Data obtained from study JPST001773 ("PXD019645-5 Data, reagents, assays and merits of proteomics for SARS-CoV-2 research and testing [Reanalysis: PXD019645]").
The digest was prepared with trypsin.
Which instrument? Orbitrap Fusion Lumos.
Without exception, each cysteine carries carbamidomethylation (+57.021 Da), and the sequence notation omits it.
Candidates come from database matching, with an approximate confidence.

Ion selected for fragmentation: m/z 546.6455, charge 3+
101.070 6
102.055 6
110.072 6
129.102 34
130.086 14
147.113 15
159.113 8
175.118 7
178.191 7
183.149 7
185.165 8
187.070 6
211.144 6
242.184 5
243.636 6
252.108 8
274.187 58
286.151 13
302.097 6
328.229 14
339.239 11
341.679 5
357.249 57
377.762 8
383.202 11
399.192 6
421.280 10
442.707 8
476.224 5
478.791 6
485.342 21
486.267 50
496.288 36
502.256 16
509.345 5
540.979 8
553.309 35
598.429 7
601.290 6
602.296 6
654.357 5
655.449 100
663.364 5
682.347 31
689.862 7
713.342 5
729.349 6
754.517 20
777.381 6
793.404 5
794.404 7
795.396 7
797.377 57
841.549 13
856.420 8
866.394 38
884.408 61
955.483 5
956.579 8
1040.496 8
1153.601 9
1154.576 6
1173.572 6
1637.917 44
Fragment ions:
- 147.113: y1 +K
- 357.249: y3 +PL
- 485.342: y4 +K
- 598.429: y5 +L
- 655.449: y6 +G
- 328.229: y6++
- 754.517: y7 +V
- 377.762: y7++
- 841.549: y8 +S
- 421.280: y8++
- 956.579: y9 +D
- 478.791: y9++
- 286.151: b2 +RE
- 383.202: b3 +P
- 496.288: b4 +L
- 553.309: b5 +G
- 682.347: b6 +E
- 341.679: b6++
- 797.377: b7 +D
- 399.192: b7++
- 884.408: b8 +S
- 442.707: b8++
- 1040.496: b10 +VG
- 689.862: b13++ +LKP
- 129.102: y1-H2O
- 130.086: y1-NH3
- 242.184: y2-H2O
- 339.239: y3-H2O
- 866.394: b8-H2O
- 654.357: a6
- 856.420: a8
- 1637.917: parent
- 183.149: int. PL-CO
- 187.070: int. GE
- 211.144: int. PL
- 302.097: int. GED
- 102.055: E immonium
Best candidate: REPLGEDSVGLKPLK
P(correct): 99%
Calculated monoisotopic mass: 1636.9148 Da
Precursor mass error: -0.1 ppm
Matched intensity: 73%
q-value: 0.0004
Precursor neutral mass: 1636.915 Da